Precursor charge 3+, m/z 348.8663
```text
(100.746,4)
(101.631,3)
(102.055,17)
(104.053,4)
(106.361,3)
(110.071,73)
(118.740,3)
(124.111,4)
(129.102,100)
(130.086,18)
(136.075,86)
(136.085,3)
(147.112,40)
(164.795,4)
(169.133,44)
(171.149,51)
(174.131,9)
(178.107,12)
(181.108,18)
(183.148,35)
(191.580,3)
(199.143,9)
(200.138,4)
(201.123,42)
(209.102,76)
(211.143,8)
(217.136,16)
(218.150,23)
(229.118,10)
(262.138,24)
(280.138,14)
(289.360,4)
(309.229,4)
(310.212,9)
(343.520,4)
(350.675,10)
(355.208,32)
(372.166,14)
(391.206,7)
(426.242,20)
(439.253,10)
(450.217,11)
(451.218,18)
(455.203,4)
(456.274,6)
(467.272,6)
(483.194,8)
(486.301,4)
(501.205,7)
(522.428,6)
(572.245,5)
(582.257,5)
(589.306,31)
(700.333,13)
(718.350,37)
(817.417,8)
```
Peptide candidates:
1) KVVEYAHAK (prob. 99%)
PTMs: none | Elemental formula: C48H77N13O13 | Theoretical neutral mass: 1043.5764 Da | Mass error: +0.7 ppm | Share of listed intensity explained: 76% | Cleavages seen: 7 of 8 | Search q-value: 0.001 | Measured neutral mass: 1043.577 Da
Ion assignments:
m/z 102.055: immonium E
m/z 110.071: immonium H
m/z 129.102: y1-H2O+
m/z 130.086: y1-NH3+
m/z 136.075: immonium Y
m/z 147.112: y1+
m/z 171.149: internal VV-CO
m/z 178.107: y3++
m/z 181.108: internal AH-CO
m/z 199.143: internal VV
m/z 200.138: y2-H2O+
m/z 201.123: y2-NH3+
m/z 209.102: internal AH
m/z 211.143: b2-NH3+
m/z 218.150: y2+
m/z 229.118: internal VE
m/z 280.138: internal AHA
m/z 309.229: b3-H2O+
m/z 310.212: b3-NH3+
m/z 350.675: y6-H2O++
m/z 355.208: y3+
m/z 372.166: internal YAH
m/z 426.242: y4+
m/z 439.253: b4-NH3+
m/z 501.205: internal EYAH
m/z 589.306: y5+
m/z 700.333: y6-H2O+
m/z 718.350: y6+
m/z 817.417: y7+

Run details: Digestion: trypsin. Acquisition instrument: Q Exactive. Charge deconvolution was applied to those fragments whose charge was readable.